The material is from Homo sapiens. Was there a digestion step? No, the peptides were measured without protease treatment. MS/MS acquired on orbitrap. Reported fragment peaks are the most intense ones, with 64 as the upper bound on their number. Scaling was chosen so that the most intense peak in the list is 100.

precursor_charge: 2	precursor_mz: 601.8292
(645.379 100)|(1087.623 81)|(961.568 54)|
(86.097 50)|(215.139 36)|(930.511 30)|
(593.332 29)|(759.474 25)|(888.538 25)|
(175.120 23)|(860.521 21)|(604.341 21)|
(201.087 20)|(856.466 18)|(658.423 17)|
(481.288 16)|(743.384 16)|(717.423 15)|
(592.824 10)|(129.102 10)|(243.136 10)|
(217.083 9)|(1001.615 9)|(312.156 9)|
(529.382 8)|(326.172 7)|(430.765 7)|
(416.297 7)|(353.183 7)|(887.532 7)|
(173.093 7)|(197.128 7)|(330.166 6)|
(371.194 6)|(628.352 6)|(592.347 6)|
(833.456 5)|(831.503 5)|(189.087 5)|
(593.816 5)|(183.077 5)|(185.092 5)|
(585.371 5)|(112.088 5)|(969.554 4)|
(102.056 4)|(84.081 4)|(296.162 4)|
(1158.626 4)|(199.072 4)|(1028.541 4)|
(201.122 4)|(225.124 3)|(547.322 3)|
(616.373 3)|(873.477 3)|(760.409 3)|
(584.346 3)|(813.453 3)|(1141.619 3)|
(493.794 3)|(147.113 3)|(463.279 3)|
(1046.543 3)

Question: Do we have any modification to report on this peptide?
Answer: No.

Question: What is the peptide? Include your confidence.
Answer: DTILDVRSQR
Certainty: firm

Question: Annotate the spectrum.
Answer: [(86.10, "imm(L/I)"), (112.09, "imm(R-NH3)"), (175.12, "y1"), (189.09, "a2"), (197.13, "TI-H2O internal"), (199.07, "b2-H2O"), (215.14, "TI internal"), (217.08, "b2"), (312.16, "b3-H2O"), (330.17, "b3"), (493.79, "y8++"), (592.82, "p-H2O++"), (628.35, "y5-NH3"), (645.38, "y5"), (743.38, "y6-NH3"), (760.41, "y6"), (813.45, "b7"), (856.47, "y7-NH3"), (873.48, "y7"), (969.55, "y8-NH3"), (1028.54, "b9"), (1087.62, "y9")]
Probable co-eluting peptide: EITTTEIIKR [z=2] - b2 243.14, y3 416.30, y4 529.38, y5 658.42, y6 759.47, y7 860.52, y8 961.57